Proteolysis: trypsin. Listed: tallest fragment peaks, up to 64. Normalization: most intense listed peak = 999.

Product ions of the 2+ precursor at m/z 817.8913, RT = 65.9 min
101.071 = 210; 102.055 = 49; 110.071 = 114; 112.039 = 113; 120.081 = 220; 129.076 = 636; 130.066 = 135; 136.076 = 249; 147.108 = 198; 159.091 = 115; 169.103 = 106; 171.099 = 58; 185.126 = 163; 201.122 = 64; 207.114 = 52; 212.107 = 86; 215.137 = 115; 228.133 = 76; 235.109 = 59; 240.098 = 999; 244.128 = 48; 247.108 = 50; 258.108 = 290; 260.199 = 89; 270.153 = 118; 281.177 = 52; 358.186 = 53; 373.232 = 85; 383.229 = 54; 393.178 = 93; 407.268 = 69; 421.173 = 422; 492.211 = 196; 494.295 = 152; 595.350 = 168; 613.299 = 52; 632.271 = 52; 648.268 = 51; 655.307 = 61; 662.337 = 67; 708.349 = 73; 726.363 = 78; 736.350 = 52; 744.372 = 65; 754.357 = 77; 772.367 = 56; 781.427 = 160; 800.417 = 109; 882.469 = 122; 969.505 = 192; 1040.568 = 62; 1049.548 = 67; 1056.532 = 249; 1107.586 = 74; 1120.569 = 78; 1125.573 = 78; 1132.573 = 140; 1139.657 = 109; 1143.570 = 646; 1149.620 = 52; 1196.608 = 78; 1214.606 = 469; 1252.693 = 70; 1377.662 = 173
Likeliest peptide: (+42.01)-SQYASSSTWTSFLK
Probability: 99%
Close rivals: nothing close
Molecular formula: C74H107N17O25
Mass error: +3.5 ppm
Explained intensity: 61%
Measured neutral mass: 1633.768 Da
Order taken from the database: S1-Q2, L13-K14
Assignments:
101.071,immonium Q
102.055,a_1
120.081,immonium F
136.076,immonium Y
159.091,immonium W
207.114,int(YA-CO)
235.109,int(YA)
240.098,b_2-H2O
258.108,b_2
260.199,y_2
393.178,a_3
407.268,y_3
421.173,b_3
492.211,b_4
494.295,y_4
595.350,y_5
648.268,b_6-H2O
744.372,y_13-H2O^2
781.427,y_6
882.469,y_7
969.505,y_8
1056.532,y_9
1125.573,y_10-H2O
1143.570,y_10
1196.608,y_11-H2O
1214.606,y_11
1377.662,y_12